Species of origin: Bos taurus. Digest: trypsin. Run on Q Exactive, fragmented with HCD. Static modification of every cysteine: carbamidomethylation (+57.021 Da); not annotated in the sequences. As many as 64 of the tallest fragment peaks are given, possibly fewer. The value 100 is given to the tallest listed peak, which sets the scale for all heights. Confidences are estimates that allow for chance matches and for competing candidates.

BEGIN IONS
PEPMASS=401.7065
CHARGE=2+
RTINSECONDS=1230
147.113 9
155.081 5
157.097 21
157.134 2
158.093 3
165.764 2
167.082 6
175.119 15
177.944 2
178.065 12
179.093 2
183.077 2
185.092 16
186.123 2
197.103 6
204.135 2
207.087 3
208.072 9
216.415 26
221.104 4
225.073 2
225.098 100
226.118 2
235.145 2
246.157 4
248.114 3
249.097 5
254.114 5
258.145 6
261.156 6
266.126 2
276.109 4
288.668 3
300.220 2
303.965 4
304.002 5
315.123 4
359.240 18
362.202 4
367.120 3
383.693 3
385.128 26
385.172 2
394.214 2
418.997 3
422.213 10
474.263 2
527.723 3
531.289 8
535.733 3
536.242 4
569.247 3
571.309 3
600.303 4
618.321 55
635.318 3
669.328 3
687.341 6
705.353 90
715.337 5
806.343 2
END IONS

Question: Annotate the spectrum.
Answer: y1 +R at 175.119, y2 +A at 246.157, y3 +L at 359.240, y4 +D at 474.263, y5 +G at 531.289, y6 +S at 618.321, y7 +S at 705.353, b2 +PS at 185.092, y1-NH3 at 158.093, y7-H2O at 687.341, b2-H2O at 167.082, b3-H2O at 254.114, a2 at 157.097

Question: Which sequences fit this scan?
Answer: PSSGDLAR
P(correct): 99%

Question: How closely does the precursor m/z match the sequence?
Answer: That is an error of +0.5 ppm, since the calculated m/z is 401.7063.

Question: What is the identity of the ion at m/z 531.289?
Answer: The peak at m/z 531.289 comes from y5, that is, the last 5 residues (GDLAR), charge 1+.

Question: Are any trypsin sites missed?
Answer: Missed sites: 0.